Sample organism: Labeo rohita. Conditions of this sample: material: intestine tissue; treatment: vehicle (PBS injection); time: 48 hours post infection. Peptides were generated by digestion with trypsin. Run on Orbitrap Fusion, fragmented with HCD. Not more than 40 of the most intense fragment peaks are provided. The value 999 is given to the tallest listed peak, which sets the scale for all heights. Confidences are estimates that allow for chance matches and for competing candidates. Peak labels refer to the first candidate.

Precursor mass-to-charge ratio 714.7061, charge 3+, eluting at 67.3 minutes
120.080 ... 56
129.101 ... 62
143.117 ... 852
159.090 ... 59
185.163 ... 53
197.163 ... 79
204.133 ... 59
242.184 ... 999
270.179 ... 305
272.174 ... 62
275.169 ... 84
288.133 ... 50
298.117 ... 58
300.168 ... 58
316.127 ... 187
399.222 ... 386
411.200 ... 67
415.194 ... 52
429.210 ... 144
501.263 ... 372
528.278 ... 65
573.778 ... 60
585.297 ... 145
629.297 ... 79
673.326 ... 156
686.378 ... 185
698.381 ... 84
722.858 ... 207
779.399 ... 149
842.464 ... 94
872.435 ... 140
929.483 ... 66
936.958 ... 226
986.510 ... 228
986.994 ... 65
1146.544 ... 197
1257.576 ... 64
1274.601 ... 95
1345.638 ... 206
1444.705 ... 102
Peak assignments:
m/z 204.13: y2
m/z 275.17: y3
m/z 501.26: y5
m/z 686.38: y7
m/z 842.46: y9
m/z 986.51: y11
m/z 1146.54: y12
m/z 573.78: y12++
m/z 1274.60: y13
m/z 1345.64: y14
m/z 673.33: y14++
m/z 1444.71: y15
m/z 722.86: y15++
m/z 779.40: y16++
m/z 872.44: y17++
m/z 936.96: y18++
m/z 270.18: b2
m/z 399.22: b3
m/z 585.30: b4
m/z 698.38: b5
m/z 129.10: y1-H2O
m/z 1257.58: y13-NH3
m/z 629.30: y13-NH3++
m/z 143.12: a1
m/z 242.18: a2
m/z 272.17: int WI-CO
m/z 288.13: int EW-CO
m/z 298.12: int EW-H2O
m/z 300.17: int WI
m/z 316.13: int EW
m/z 411.20: int EWI-H2O
m/z 415.19: int VEW
m/z 429.21: int EWI
m/z 528.28: int VEWI
m/z 159.09: W immonium
ID: [Carbamidomethyl]-LVEWIVAQC[Carbamidomethyl]GSGVGKPEAGK
Posterior probability: 65%
Not ruled out: something unlisted (confidence 35%)
Neutral mass: 2141.096 Da